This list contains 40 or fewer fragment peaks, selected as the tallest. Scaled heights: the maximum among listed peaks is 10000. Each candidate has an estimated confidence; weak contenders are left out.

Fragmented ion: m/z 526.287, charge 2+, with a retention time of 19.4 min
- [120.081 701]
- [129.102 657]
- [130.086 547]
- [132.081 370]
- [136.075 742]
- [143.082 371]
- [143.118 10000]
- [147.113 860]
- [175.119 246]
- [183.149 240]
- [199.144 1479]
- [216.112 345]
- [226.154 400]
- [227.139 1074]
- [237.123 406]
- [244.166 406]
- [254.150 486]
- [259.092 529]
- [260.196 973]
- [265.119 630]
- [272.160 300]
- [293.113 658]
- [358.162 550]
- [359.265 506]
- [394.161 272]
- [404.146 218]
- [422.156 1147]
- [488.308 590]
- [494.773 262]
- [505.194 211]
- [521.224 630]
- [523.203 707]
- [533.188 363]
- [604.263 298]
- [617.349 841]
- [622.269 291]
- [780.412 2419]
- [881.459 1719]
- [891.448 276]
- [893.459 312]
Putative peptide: (cam)-LTYEEVLK 0.85; something else 0.15
Modifications: carbamidomethylation on the N-terminus
Explained intensity: 79%
Bond coverage: 7 of 7
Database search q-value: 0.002
Precursor neutral mass: 1050.559 Da
Order taken from the database: none
Annotation: a1 (143.12); y6 (780.41); y7 (881.46); int(YEE) (422.16); y2 (260.20); y1 (147.11); y5 (617.35); imm(Y) (136.08); int(TYEE) (523.20); int(YE) (293.11); y1-H2O (129.10); int(TY) (265.12); int(YEEV) (521.22); y4 (488.31); int(EEV) (358.16); y1-NH3 (130.09); int(EE) (259.09); y3 (359.27); b2-H2O (254.15); int(TY-CO) (237.12); a2 (244.17); b2 (272.16); int(TYE) (394.16); int(YEE-H2O) (404.15)

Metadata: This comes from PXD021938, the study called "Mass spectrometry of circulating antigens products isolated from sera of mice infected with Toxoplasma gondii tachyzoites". Recorded for this sample: organism: Mus musculus infected with Toxoplasma gondii; material: serum; treatment: infection with T. gondii RH tachyzoites; time: 60 h post-infection; extract: immunoprecipitation with anti-ESA mouse serum, SDS-PAGE. The proteins had been digested by trypsin. Acquisition was done on Q Exactive HF.